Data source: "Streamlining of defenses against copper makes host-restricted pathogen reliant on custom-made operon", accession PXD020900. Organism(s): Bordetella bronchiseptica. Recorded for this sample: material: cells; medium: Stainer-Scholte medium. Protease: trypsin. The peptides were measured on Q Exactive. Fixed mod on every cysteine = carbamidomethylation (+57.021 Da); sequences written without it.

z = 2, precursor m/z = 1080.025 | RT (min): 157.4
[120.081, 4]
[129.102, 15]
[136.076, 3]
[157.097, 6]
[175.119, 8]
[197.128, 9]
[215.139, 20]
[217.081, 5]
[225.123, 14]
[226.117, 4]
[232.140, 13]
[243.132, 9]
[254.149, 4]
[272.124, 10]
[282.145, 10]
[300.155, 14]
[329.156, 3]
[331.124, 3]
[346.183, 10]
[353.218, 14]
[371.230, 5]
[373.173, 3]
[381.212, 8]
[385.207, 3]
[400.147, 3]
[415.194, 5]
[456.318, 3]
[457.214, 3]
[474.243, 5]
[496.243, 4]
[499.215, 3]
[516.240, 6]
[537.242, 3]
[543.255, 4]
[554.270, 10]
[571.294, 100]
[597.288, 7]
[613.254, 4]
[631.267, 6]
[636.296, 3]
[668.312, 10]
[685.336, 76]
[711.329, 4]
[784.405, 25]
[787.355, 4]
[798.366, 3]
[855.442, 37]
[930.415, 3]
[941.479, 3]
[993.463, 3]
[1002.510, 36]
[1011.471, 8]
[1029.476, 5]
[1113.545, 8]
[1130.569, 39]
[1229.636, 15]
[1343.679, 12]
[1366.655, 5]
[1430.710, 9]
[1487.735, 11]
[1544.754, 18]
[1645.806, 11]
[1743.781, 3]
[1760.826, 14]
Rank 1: EIGVDTGGSNVQFAVNPQNGR
Match confidence: 99%
Elemental formula: C90H143N29O33
Monoisotopic mass: 2158.0403 Da
Source protein: Carbamoyl phosphate synthase large chain (carB, A0ABR4R870)
Protein's organism: Bordetella bronchiseptica
Neutral mass: 2158.035 Da
Order not shown by the fragments: E1-I2
Marked peaks: 571.294 -> y5, 685.336 -> y6, 1130.569 -> y10, 855.442 -> y8, 1002.510 -> y9, 784.405 -> y7, 215.139 -> a2, 1544.754 -> y15, 129.102 -> GV-CO internal, 1229.636 -> y11, 1760.826 -> y17, 225.123 -> b2-H2O, 300.155 -> b3, 232.140 -> y2, 1343.679 -> y12, 1645.806 -> y16, 1487.735 -> y14, 554.270 -> y5-NH3, 346.183 -> y3, 272.124 -> GVD internal, 668.312 -> y6-NH3, 282.145 -> b3-H2O, 243.132 -> b2, 1430.710 -> y13, 175.119 -> y1, 1113.545 -> y10-NH3, 381.212 -> b4-H2O, 1011.471 -> b11-H2O, 597.288 -> b6-H2O, 157.097 -> GV internal, 217.081 -> DT internal, 474.243 -> y4, 1029.476 -> b11, 496.243 -> b5-H2O, 711.329 -> b8-H2O, 226.117 -> PQ internal, 120.081 -> immonium F, 331.124 -> DTGG internal, 373.173 -> GVDT internal, 930.415 -> b10, 329.156 -> y3-NH3, 385.207 -> IGVD internal, 798.366 -> b9-H2O, 457.214 -> y4-NH3